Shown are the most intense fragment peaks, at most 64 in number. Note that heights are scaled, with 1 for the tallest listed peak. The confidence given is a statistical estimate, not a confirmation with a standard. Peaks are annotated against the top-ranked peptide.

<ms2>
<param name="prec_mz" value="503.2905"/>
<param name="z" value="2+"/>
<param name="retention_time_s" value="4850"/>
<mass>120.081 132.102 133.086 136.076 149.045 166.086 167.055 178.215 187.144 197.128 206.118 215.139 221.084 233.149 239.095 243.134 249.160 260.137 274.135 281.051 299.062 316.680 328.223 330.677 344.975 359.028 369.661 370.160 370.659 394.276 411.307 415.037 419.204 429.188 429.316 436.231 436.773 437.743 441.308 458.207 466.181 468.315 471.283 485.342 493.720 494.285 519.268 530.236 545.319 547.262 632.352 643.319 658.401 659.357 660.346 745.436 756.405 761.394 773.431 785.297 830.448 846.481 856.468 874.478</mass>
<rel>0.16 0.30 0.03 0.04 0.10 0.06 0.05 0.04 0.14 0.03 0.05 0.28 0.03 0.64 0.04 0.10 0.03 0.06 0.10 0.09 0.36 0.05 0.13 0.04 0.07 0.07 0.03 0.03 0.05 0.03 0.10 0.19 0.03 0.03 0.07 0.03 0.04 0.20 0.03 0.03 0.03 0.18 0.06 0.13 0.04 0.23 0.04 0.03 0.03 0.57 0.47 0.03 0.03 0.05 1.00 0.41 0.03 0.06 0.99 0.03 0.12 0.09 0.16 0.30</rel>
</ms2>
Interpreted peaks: y1 = 132.102, y2 = 233.149, b3 = 419.204, b4 = 547.262, b4^2+ = 274.135, b5 = 660.346, b5^2+ = 330.677, b6 = 773.431, b7 = 874.478, b7^2+ = 437.743, y2-H2O = 215.139, y3-H2O = 328.223, y4-H2O = 441.308, y7-H2O^2+ = 436.773, b4-NH3 = 530.236, b5-NH3 = 643.319, b6-NH3 = 756.405, b7-H2O = 856.468, a4 = 519.268, a5 = 632.352, a6 = 745.436, a7 = 846.481, precursor-H2O^2+ = 494.285, int(RFQI) = 545.319, Imm-F = 120.081
Assignment: DRFQILTL
Confidence: 98%
Competing matches: nothing close
Calculated monoisotopic mass: 1004.5655 Da; Precursor error: +1.0 ppm; Matched intensity: 69%; Backbone bonds with an ion: 5 of 7; Measured neutral mass: 1004.566 Da; Order not shown by the fragments: D1-F3

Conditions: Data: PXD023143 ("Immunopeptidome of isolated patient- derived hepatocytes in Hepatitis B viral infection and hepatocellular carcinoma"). The analysed material came from Homo sapiens. Recorded for this sample: extract: HLA-I bound peptides (immunoprecipitation). Enzyme: none (no digestion step). MS instrument: Orbitrap Fusion Lumos | fragmentation: HCD.